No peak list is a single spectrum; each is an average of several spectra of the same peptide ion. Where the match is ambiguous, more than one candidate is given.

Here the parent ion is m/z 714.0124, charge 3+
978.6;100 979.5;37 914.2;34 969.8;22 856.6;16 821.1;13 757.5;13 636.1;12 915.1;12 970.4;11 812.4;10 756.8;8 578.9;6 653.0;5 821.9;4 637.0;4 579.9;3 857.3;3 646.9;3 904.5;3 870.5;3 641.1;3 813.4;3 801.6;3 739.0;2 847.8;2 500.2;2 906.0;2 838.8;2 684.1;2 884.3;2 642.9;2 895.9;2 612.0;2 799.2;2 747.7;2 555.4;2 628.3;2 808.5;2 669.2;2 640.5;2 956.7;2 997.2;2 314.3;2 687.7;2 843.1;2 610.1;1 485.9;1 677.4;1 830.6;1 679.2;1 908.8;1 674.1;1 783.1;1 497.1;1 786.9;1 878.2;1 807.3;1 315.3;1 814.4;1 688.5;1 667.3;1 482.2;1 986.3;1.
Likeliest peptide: AIEDAQELNGEHEILEAMK
Probability correct: 0.99
Formula: C90H146N24O34S
Bonds covered: 8 of 18
Protein match: 26S proteasome regulatory subunit rpn7 (rpn7, Q10335)
Order not shown by the fragments: A1-I2, E7-L8, G10-E11, H12-K19
Assigned peaks:
500.2 b5
578.9 y10++
636.1 y11++
756.8 y13++
821.1 y14++
856.6 y15++
870.5 b8
914.2 y16++
969.8 y17-H2O++
970.4 y8
978.6 y17++

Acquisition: Sampled organism(s): Schizosaccharomyces pombe. Peptides were fragmented with CID. MS2 resolution: low (0.5 m/z tolerance).